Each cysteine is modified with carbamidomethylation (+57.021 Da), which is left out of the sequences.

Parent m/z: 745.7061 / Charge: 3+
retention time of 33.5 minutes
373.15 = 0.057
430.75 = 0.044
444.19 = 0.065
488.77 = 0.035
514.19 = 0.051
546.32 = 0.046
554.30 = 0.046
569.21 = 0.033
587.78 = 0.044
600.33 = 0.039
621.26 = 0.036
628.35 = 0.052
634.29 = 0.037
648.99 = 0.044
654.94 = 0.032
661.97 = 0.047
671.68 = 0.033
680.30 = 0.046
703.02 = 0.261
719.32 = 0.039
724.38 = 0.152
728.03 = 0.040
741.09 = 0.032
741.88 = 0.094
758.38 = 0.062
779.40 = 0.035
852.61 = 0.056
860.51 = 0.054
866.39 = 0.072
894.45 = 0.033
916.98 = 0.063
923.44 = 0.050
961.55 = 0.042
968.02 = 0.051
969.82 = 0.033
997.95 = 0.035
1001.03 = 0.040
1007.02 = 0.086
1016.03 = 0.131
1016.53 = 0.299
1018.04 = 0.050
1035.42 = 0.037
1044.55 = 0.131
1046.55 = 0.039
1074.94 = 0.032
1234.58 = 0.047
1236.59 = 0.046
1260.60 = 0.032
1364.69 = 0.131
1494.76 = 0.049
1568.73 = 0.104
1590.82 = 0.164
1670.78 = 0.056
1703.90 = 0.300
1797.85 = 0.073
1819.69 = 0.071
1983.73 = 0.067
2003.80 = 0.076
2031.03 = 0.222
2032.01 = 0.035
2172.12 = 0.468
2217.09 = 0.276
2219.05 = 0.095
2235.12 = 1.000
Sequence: M(ox)GPTELLIEMEDWKGDKVK, confident, 99%
Modifications: oxidation on M1 | Calculated mass: 2234.0963 Da | Precursor mass error: +0.1 ppm | Intensity explained: 47% | Bond coverage: 9 of 18 | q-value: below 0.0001 | Taxon: Homo sapiens | Residues whose order the peaks leave open: P3-T4, I8-E11, W13-K14, G15-K19
Annotation: 546.32 y5, 860.51 y7, 430.75 y7++, 1590.82 y13, 1703.90 y14, 916.98 y15++, 2031.03 y17, 1016.03 y17++, 1044.55 y18++, 758.38 b7, 1260.60 b11, 1007.02 y17-H2O++, 514.19 b5-H2O, 1797.85 b16-CH4SO, 724.38 precursor-CH4SO+++, 2235.12 precursor, 1016.53 y17++ iso1

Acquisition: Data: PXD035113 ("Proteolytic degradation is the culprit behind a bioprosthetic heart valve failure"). In terms of species, the sample is from Homo sapiens. Cleavage enzyme: trypsin. The instrument in this experiment was maXis.